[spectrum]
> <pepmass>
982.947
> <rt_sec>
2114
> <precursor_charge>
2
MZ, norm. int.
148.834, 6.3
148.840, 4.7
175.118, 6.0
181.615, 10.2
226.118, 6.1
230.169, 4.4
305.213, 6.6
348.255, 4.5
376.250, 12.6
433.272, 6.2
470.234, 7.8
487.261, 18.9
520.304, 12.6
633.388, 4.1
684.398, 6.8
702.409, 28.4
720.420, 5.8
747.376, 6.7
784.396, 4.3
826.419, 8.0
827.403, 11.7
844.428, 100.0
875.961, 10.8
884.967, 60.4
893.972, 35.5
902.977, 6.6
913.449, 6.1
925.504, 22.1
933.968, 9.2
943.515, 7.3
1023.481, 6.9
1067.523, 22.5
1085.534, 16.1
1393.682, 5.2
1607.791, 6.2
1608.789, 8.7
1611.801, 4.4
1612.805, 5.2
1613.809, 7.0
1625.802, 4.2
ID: [TMTpro]-AGSIS[Phospho]PGS[Phospho]PPYPQSR (confidence 0.99)
PTMs: a TMTpro tag on the N-terminus, phosphorylation on S5 and phosphorylation on S8 | Elemental formula: C73[13C]7H128N20[15N]2O31P2 | Calculated monoisotopic mass: 1963.8767 Da | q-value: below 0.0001 | Taxon: Homo sapiens | Precursor neutral mass: 1963.879 Da | Order taken from the database: S5-S8, P10-Y11, P12-S14
Interpreted peaks:
* 844.428 = y7
* 702.409 = b5-H3PO4
* 1067.523 = y10-H3PO4
* 487.261 = y4
* 520.304 = b3
* 376.250 = b1
* 827.403 = y7-NH3
* 826.419 = y7-H2O
* 470.234 = y4-NH3
* 1023.481 = b8-H3PO4
* 747.376 = y6
* 305.213 = tag ion
* 433.272 = b2
* 913.449 = y8-H3PO4
* 226.118 = int PQ
* 175.118 = y1
* 348.255 = a1
* 633.388 = b4

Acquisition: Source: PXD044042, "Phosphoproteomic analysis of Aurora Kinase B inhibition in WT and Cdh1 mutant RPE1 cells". Biological source: Homo sapiens. Experimental condition: strain: RPE1; material: cells; tmt mix: wild type and Cdh1 mutant, barasertib and untreated. Digestion: trypsin. Instrument used: Orbitrap Eclipse. Fragmentation used: HCD.